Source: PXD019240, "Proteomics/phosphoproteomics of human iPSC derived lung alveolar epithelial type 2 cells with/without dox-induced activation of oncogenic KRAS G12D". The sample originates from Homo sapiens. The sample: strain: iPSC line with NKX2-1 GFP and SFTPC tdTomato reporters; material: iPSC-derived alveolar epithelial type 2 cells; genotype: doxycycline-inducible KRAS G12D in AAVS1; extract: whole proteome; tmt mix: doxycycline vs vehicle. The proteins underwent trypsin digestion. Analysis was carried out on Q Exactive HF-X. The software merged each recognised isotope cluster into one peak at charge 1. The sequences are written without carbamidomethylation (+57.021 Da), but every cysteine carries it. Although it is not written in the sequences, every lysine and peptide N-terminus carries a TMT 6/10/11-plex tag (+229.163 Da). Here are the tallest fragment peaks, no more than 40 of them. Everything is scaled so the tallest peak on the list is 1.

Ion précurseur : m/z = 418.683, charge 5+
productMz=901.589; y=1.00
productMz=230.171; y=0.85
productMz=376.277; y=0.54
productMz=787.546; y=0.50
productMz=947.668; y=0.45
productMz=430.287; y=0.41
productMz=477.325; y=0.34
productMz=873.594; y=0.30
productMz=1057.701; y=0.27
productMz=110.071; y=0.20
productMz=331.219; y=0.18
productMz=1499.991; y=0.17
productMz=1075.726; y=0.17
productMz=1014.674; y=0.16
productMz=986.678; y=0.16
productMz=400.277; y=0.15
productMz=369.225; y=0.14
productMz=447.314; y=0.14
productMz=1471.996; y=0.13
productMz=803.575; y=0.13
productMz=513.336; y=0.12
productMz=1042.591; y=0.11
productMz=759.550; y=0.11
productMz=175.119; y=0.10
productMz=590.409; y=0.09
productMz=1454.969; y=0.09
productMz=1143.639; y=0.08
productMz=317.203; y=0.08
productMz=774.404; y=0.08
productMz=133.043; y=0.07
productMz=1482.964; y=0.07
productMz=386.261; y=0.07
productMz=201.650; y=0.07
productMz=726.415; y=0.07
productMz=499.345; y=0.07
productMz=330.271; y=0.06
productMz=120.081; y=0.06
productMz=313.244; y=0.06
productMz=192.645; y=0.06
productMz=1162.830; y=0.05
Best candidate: SIKNIQKITK
Match confidence: firm
Formula: C84[13C]16H177N19[15N]4O23; Monoisotopic mass: 2088.3806 Da; Share of listed intensity explained: 70%; Bond coverage: 9 of 9; Protein: ATP synthase F(1) complex subunit gamma, mitochondrial (ATP5F1C, P36542); Observed mass: 2088.379 Da; Stretches of unproven order: none
Assignments:
ion	m/z
y1	376.277
y2	477.325
y3	590.409
y4	947.668
y5	1075.726
b1	317.203
b2	430.287
b3	787.546
b4	901.589
b5	1014.674
b7	1499.991
b7-17	1482.964
a3	759.550
a4	873.594
a5	986.678
a7	1471.996
tag ion	230.171